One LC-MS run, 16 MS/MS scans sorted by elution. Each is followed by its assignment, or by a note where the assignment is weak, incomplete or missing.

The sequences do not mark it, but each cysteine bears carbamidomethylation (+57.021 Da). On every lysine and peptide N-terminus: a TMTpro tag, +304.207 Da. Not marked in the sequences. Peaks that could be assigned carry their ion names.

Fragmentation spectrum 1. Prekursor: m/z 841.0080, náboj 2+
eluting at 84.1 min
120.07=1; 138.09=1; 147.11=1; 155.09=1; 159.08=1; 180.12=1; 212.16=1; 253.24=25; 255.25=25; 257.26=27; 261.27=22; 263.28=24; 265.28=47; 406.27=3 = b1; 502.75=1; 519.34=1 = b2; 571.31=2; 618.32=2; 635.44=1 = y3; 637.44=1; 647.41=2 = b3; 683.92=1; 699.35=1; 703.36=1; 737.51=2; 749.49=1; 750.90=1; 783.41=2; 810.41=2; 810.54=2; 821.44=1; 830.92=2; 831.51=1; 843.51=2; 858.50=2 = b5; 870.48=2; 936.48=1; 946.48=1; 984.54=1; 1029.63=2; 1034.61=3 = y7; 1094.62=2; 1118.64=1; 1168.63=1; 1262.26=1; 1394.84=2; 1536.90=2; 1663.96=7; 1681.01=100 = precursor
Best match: TLQPNSTALK - tentative, 50%; or something unlisted - tentative, 50%

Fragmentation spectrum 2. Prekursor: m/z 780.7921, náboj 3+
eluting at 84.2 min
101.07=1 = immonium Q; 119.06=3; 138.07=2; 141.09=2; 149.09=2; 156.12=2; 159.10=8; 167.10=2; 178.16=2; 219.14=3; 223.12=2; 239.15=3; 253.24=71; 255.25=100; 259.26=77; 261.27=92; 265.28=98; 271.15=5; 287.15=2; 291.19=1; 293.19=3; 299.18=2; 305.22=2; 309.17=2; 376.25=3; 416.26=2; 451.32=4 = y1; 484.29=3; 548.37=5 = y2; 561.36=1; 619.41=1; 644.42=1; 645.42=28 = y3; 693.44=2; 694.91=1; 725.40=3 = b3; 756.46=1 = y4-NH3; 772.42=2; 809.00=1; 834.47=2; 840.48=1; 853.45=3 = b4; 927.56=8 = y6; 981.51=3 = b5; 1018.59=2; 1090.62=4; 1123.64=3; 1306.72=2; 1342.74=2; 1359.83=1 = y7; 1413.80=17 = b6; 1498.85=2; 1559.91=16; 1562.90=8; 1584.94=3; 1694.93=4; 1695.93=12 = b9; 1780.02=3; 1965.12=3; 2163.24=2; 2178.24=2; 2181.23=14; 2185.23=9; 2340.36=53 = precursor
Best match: SWFQQKPGQPPK - good, 90%
Calculated mass: 2339.3572 Da
Error: -1.2 ppm
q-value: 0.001
Residues whose order the peaks leave open: S1-F3, P7-Q9

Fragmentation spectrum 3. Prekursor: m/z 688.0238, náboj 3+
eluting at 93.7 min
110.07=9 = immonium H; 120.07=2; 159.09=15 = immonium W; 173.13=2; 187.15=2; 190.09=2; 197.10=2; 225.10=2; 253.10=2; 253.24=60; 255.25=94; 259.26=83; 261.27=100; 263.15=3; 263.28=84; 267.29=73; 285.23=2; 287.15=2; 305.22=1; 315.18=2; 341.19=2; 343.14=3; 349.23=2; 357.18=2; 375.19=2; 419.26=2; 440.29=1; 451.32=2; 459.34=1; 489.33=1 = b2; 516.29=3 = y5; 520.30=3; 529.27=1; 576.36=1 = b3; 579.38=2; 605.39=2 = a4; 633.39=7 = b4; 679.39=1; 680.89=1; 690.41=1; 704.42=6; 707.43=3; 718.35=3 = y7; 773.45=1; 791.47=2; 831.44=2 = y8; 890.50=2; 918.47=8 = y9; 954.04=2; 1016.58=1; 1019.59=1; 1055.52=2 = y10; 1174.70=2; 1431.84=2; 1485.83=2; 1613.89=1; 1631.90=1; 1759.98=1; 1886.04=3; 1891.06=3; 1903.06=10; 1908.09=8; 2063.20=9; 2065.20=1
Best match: ALSGWTSHSISDGNGLR - good, 90%
Calculated mass: 2061.0564 Da
Error: -3.3 ppm
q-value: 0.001
Residues whose order the peaks leave open: A1-L2, W5-S7, S11-D12, G13-R17

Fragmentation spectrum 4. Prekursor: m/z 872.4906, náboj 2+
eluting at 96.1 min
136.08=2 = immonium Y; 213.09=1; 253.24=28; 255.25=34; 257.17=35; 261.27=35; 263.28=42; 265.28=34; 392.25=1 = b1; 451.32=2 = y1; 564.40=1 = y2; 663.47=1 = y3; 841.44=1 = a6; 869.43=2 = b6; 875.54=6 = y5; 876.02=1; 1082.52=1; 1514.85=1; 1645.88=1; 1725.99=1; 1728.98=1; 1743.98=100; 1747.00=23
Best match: SSGT[Dehydrated]SYPDVLK - speculative, 15%; or SS[Dehydrated]GTSYPDVLK - speculative, 10%; or SSGTS[Dehydrated]YPDVLK - speculative, 10%; or something unlisted - fair, 65%

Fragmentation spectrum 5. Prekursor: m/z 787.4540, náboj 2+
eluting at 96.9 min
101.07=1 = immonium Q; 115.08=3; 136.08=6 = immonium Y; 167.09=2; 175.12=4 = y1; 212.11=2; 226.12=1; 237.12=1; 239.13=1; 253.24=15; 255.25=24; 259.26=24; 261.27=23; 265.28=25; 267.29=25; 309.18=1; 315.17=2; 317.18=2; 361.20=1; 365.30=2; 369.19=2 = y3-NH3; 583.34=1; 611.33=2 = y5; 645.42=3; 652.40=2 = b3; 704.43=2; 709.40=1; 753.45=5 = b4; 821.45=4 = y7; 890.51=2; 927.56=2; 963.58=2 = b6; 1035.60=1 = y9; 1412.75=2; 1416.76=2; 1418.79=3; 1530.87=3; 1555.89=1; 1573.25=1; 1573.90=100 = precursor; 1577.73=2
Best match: AYLTPLPQPNR - fair, 80%; or something unlisted - speculative, 20%

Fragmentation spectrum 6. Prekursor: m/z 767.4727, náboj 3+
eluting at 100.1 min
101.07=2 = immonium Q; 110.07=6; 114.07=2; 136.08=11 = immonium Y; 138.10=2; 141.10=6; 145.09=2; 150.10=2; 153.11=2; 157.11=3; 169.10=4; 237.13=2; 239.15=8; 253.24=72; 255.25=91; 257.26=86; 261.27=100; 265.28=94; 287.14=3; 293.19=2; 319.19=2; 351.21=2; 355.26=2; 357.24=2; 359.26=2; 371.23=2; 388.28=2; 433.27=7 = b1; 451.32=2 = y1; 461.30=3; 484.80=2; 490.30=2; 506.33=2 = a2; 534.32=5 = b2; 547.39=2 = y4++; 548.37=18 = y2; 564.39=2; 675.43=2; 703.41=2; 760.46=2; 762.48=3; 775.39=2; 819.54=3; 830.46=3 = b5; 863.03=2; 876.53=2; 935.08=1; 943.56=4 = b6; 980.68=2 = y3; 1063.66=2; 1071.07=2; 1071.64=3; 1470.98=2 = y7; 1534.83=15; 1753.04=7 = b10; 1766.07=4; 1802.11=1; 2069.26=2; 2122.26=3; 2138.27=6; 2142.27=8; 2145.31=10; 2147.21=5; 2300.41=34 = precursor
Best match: QTPAQLYTLKPK - good, 90%
Calculated mass: 2299.4085 Da
Error: -5.3 ppm
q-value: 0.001
Residues whose order the peaks leave open: P3-Q5, Y7-T8

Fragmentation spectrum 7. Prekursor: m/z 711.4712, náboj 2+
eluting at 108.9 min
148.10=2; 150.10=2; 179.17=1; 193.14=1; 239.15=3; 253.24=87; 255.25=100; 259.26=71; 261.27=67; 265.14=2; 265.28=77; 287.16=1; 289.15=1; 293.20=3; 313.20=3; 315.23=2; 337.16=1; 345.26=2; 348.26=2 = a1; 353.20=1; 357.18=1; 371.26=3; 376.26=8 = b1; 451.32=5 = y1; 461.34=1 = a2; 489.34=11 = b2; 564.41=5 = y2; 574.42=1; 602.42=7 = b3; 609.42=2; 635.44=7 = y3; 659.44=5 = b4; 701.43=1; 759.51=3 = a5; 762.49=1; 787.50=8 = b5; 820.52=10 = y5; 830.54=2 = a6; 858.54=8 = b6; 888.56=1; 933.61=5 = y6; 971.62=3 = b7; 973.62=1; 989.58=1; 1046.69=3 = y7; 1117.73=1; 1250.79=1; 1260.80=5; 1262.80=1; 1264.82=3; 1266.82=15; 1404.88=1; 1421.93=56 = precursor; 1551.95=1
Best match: ALLGQALK - good, 90%
Calculated mass: 1420.9263 Da
Error: +1.1 ppm
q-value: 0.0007
Residues whose order the peaks leave open: none

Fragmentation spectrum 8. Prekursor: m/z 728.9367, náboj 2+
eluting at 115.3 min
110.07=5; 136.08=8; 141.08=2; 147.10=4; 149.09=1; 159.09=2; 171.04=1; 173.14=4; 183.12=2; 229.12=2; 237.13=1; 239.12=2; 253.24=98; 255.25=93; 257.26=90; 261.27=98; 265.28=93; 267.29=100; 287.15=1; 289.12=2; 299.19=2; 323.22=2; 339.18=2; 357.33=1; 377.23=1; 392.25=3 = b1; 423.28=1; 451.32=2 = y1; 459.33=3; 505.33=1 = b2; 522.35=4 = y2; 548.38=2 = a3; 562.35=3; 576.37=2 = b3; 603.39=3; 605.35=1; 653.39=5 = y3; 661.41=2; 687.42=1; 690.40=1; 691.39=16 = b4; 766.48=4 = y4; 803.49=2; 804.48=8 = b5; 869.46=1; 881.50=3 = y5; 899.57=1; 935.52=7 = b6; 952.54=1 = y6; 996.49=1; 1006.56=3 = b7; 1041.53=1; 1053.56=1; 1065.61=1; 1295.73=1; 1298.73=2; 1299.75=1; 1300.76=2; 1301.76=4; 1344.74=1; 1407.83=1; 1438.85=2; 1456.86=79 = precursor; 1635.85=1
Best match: SLADIMAK - good, 90%
Calculated mass: 1455.8616 Da
Error: -1.9 ppm
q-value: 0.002
Residues whose order the peaks leave open: none

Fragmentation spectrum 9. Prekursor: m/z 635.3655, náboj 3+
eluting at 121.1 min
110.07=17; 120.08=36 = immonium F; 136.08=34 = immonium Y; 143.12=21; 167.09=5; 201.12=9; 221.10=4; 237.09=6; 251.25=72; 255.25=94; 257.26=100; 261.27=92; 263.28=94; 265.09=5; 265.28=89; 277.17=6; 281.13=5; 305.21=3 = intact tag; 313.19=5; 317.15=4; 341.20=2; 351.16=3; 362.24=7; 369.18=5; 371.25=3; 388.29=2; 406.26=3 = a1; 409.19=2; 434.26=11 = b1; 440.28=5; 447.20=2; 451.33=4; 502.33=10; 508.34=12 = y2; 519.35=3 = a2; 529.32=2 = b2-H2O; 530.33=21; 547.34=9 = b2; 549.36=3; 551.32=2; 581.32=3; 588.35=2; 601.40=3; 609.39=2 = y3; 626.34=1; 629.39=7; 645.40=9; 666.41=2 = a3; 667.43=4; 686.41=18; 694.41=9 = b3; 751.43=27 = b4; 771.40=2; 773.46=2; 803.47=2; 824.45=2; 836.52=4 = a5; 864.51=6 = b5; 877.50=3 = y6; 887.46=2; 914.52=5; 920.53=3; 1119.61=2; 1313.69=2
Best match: EIFGLYGQT[Dehydrated]TGK - fair, 70%; or something unlisted - speculative, 30%

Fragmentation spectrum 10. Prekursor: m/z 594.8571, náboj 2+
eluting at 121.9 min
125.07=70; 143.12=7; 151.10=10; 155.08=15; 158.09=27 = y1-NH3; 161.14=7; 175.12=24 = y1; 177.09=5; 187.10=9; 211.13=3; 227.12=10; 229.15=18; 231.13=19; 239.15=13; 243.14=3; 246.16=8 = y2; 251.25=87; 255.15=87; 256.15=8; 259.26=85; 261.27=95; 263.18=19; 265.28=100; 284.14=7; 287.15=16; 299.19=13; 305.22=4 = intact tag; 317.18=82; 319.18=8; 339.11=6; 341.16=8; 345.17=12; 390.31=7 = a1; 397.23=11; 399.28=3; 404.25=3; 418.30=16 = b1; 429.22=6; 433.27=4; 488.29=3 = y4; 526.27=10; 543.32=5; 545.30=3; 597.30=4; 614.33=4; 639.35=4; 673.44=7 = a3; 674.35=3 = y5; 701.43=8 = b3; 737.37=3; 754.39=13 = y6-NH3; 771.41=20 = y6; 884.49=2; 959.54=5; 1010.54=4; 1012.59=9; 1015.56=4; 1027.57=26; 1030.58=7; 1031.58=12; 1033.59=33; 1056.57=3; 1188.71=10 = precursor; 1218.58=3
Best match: LPWLEAR - fair, 70%; or something unlisted - speculative, 30%

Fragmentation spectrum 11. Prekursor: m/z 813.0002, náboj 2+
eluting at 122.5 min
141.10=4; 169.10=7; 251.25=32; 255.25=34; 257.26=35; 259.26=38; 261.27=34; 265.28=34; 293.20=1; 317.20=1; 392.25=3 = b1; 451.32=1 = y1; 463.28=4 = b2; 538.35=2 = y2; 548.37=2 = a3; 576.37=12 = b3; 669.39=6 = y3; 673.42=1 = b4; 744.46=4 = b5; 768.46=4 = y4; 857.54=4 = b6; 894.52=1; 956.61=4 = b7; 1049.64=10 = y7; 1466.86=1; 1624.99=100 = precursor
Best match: SALPALVMSK - good, 90%
Calculated mass: 1623.9879 Da
Error: -1.3 ppm
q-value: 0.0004
Residues whose order the peaks leave open: none

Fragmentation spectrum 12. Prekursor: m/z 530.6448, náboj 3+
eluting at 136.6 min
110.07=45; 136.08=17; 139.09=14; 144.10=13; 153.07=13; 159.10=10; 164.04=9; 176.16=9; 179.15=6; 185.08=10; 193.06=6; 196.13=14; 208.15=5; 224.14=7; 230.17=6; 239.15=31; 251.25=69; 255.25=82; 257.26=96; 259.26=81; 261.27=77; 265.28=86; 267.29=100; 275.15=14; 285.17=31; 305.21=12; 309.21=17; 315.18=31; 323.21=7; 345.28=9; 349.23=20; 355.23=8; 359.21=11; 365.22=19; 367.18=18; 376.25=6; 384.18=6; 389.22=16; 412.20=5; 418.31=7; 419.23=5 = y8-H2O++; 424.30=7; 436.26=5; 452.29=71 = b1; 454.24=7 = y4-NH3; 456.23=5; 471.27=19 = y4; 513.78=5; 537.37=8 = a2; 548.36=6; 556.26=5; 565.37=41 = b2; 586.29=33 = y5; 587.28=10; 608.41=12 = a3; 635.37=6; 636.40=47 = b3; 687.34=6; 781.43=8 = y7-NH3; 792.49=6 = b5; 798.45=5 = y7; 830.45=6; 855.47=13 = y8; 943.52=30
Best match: FLAVGLVDNT[Dehydrated]VR - fair, 80%; or something unlisted - speculative, 20%

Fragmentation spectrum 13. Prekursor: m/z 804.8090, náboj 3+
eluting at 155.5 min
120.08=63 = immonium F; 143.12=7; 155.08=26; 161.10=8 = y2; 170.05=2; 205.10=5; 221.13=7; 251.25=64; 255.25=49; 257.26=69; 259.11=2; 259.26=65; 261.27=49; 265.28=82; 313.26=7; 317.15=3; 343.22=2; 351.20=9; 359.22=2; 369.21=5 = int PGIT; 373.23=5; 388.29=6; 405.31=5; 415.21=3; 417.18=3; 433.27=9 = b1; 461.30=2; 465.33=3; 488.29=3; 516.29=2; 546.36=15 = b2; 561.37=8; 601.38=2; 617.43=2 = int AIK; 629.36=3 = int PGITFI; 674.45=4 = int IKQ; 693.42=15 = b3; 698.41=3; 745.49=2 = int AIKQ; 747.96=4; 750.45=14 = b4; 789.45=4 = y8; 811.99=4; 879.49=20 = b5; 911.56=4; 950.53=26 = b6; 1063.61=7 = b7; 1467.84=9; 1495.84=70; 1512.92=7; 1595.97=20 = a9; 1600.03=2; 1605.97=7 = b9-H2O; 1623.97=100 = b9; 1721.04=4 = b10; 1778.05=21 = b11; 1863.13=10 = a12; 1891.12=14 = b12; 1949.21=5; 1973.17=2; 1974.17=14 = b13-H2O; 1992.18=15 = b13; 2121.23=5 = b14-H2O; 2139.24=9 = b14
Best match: QIFGEAIKQPGITFIAA - firm, 99%
Calculated mass: 2411.4074 Da
Error: -0.9 ppm
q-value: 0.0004
Residues whose order the peaks leave open: K8-Q9

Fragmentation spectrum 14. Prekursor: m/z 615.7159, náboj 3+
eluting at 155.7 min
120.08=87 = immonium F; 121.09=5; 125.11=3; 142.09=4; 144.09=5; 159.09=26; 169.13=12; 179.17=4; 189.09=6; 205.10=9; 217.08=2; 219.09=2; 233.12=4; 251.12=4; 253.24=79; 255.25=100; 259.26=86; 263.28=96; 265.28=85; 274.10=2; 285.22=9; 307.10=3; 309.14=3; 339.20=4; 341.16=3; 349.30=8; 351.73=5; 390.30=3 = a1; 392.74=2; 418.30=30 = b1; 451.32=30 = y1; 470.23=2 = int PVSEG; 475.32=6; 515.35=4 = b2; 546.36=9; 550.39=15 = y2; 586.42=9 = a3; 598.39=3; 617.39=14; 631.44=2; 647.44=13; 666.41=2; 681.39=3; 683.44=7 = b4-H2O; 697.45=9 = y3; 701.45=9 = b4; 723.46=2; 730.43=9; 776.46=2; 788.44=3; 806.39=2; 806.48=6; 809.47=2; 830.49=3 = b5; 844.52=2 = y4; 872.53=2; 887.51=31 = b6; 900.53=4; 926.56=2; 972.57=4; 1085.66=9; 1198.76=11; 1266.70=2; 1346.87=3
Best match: LPVSEGIFFVK as its M+1 isotope - firm, 99%
Calculated mass: 1843.1105 Da
Residues whose order the peaks leave open: V3-S4

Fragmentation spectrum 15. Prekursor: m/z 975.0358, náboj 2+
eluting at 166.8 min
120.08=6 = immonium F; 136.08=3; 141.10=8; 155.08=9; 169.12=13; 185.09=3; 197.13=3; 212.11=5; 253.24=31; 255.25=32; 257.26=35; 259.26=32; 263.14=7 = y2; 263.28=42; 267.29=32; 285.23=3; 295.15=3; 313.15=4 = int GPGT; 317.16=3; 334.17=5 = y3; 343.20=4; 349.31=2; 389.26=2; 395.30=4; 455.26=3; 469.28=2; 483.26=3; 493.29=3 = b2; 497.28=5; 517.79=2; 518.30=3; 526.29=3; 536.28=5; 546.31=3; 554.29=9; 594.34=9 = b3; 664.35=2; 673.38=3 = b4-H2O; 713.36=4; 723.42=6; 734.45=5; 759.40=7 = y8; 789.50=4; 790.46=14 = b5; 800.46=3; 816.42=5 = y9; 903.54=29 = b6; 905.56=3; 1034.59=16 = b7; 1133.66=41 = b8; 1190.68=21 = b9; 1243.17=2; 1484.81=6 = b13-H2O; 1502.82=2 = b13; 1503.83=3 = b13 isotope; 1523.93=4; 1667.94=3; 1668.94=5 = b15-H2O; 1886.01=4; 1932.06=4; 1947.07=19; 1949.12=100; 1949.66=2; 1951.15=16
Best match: STTPVIMVGPGTGIAPF - firm, 99%
Calculated mass: 1948.0664 Da
Error: -4.8 ppm
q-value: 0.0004
Residues whose order the peaks leave open: S1-T2, P4-V5, P10-G13, P16-F17

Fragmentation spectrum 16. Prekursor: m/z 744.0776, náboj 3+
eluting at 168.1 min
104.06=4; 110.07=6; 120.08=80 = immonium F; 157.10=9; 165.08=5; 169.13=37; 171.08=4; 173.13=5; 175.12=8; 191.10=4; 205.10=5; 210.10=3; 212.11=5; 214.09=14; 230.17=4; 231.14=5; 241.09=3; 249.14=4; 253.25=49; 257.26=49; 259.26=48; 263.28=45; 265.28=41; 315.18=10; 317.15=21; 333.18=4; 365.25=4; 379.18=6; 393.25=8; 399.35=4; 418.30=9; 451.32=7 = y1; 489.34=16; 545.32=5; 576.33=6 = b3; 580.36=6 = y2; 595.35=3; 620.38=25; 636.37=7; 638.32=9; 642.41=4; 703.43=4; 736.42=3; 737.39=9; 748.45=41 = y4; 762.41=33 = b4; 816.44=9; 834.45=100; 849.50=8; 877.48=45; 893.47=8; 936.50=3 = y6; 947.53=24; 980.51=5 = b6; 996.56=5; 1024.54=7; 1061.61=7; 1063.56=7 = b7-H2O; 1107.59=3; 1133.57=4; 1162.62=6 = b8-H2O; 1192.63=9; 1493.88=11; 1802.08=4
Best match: GVDWFATVIGMPAEK as its M+1 isotope - firm, 99%
Calculated mass: 2228.2161 Da
Residues whose order the peaks leave open: G1-D3, F5-A6, T7-I9, G10-M11, P12-A13

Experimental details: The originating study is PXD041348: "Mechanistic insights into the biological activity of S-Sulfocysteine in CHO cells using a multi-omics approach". Taxon: Cricetulus griseus. Conditions of this sample: run type: fraction series; strain: CHO-K1 GS; material: cells; extract: tryptic peptides, high pH reversed-phase fraction; fraction: fraction 4. The enzyme used for digestion was trypsin. These spectra were measured on timsTOF Pro.